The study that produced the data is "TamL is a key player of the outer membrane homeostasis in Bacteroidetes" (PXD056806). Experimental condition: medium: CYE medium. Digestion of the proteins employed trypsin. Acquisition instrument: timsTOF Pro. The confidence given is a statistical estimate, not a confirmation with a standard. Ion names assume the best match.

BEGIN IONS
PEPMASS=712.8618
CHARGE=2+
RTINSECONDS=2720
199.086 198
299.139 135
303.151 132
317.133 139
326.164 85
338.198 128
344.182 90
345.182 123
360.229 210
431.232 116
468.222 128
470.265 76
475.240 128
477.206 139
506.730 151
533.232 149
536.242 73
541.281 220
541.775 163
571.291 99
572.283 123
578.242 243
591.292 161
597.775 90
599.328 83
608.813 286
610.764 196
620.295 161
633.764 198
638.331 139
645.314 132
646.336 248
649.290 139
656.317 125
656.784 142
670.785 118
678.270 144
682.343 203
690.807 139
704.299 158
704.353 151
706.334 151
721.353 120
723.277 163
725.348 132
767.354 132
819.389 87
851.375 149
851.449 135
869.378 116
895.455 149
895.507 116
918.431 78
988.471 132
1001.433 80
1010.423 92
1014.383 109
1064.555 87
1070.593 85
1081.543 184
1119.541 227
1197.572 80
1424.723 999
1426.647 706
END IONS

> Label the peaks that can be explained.
360.229 -> y3 +GRK; 638.331 -> y5 +YD; 725.348 -> y6 +S; 895.455 -> y8 +GL; 1081.543 -> y9 +W; 541.281 -> y9^2+; 656.317 -> y11^2+ +TE; 344.182 -> b3 +ITE; 682.343 -> b6-H2O; 704.353 -> precursor-NH3^2+; 1424.723 -> precursor

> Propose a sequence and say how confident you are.
ITEWGLSYDGRK
Estimated confidence: 99%
Competing matches: none